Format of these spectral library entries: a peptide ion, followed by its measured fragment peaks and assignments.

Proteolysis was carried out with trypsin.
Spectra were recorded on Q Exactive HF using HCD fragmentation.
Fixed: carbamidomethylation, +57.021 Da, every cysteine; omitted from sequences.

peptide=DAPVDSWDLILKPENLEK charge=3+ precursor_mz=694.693
101.071 : 66
102.055 : 86 = imm E
110.071 : 70
120.080 : 309
127.086 : 117
129.102 : 721 = y1-18
130.065 : 74
130.086 : 198 = y1-17
133.060 : 134
136.075 : 258
141.065 : 135
143.117 : 112
147.112 : 258 = y1
155.081 : 85
159.076 : 625 = a2
159.091 : 261 = imm W
169.133 : 1000
175.118 : 127
186.122 : 52
187.071 : 205 = b2
197.128 : 318
199.180 : 95
201.122 : 87
227.174 : 85
229.117 : 76
238.117 : 58
242.185 : 105
244.092 : 104
249.159 : 68
258.143 : 114 = y2-18
276.154 : 80 = y2
284.123 : 91 = b3
302.110 : 90
312.154 : 228 = internal-PVD
341.144 : 98 = internal-PEN
371.132 : 58 = internal-DSW-18
389.143 : 122 = internal-DSW
399.184 : 75 = internal-PVDS
454.226 : 57 = internal-PENL
503.285 : 81 = y4
504.171 : 146 = internal-DSWD
544.272 : 124
583.261 : 54
598.864 : 65 = y10^2+
617.252 : 111
632.673 : 105 = y16^3+
633.006 : 143 = y16^3+ M+1
700.290 : 188 = internal-PVDSWD
711.366 : 68 = y6-18
712.345 : 61 = y6-17
729.374 : 607 = y6
778.407 : 55
792.931 : 83 = y13^2+
793.435 : 89 = y13^2+ M+1
813.372 : 107
828.534 : 54
850.444 : 302 = y14^2+
857.469 : 246 = y7
899.981 : 110 = y15^2+
926.458 : 56
970.554 : 272 = y8
990.487 : 158
1083.637 : 120 = y9
1144.558 : 87
Assignment confidence: almost certain

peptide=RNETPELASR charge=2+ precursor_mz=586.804
101.071 : 1000
110.071 : 387
112.087 : 220 = imm R-17
115.086 : 137
116.070 : 98
120.081 : 170
129.102 : 924
130.086 : 328
136.075 : 270
141.065 : 90
141.102 : 208
143.117 : 273
147.112 : 606
156.076 : 856
157.108 : 164 = y1-18
158.091 : 295 = y1-17
159.076 : 129
167.092 : 352
169.060 : 128
169.096 : 124
171.112 : 92
175.118 : 1000 = y1
185.164 : 240
186.122 : 132
198.086 : 514
200.138 : 325
204.133 : 140
212.101 : 140
213.159 : 196
217.081 : 118
217.133 : 316
228.133 : 473
243.108 : 354
244.163 : 192
245.125 : 251 = y2-17
246.180 : 184
260.196 : 190
309.191 : 111
327.201 : 209
341.217 : 211
342.201 : 159
357.211 : 94
359.263 : 203
400.189 : 104 = b3
412.228 : 98
446.270 : 198 = y4
464.734 : 136
553.803 : 90
564.793 : 210
568.383 : 105
569.366 : 222
577.796 : 164 = precursor-18^2+
578.290 : 645 = precursor-17^2+
672.367 : 168 = y6
684.340 : 308
711.315 : 104
727.333 : 279 = b6
773.414 : 126 = y7
782.349 : 94
831.405 : 223
840.417 : 101 = b7
911.451 : 91 = b8
928.460 : 426
1016.497 : 190 = y9
Assignment confidence: almost certain

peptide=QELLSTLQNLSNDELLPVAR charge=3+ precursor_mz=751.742
101.071 : 212 = a1
102.055 : 108 = imm E
110.071 : 79
120.081 : 333
129.102 : 117
136.075 : 304
143.118 : 889 = internal-VA-28
147.113 : 80
169.133 : 109 = internal-PV-28
171.113 : 60 = internal-VA
175.119 : 295 = y1
183.149 : 270 = internal-LP-28
197.128 : 97 = internal-PV
199.180 : 62
200.139 : 134 = internal-NL-28
201.123 : 82 = internal-LS
202.081 : 81 = internal-SN
211.144 : 132 = internal-LP
212.103 : 119
213.086 : 69
215.138 : 76 = internal-TL
221.642 : 112 = y4^2+
226.082 : 69
228.134 : 85 = internal-NL
230.077 : 86 = internal-ND
230.112 : 75 = a2
240.097 : 97 = b2-18
242.149 : 127 = internal-LQ
243.108 : 130 = internal-QN
245.076 : 73 = internal-DE
246.156 : 124 = y2
256.201 : 870
258.108 : 184 = b2
284.196 : 106
317.109 : 71 = internal-SND
326.171 : 59
353.181 : 87 = b3-18
354.165 : 125 = b3-17
371.192 : 231 = b3
425.250 : 135 = y4-17
439.256 : 63
442.277 : 1000 = y4
466.267 : 69 = b4-18
467.251 : 95 = b4-17
484.277 : 110 = b4
554.285 : 66 = b5-17
555.362 : 361 = y5
610.319 : 117
636.334 : 89
654.345 : 122 = b6-18
666.358 : 107
668.444 : 279 = y6
672.362 : 77 = b6
765.432 : 75
797.486 : 220 = y7
880.451 : 77
912.516 : 177 = y8
1009.506 : 210
1026.556 : 225 = y9
1096.566 : 106 = y10-17
1113.589 : 471 = y10
1123.596 : 62 = b10-17
1219.629 : 659
1340.709 : 64 = y12
Assignment confidence: almost certain